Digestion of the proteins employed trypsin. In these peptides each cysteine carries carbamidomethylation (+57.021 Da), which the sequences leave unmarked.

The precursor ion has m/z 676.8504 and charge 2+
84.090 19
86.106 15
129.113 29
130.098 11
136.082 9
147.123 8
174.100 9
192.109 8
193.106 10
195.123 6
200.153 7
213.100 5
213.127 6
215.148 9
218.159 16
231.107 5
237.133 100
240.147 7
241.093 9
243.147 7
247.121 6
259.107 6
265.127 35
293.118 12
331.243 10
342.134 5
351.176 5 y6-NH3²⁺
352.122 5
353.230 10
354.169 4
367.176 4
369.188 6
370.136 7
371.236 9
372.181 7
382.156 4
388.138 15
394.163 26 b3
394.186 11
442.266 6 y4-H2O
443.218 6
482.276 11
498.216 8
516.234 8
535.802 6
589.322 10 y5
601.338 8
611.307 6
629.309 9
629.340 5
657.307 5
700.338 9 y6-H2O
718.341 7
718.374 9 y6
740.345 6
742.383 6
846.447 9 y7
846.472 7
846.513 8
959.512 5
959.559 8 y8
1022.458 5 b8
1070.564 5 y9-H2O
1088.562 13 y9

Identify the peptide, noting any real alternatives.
{"TYEIKEEELAK": "near certain, 99%"}

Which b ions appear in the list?
b3 and b8.

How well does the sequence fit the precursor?
Taking 676.8508 as the calculated m/z, the error equals -0.6 ppm.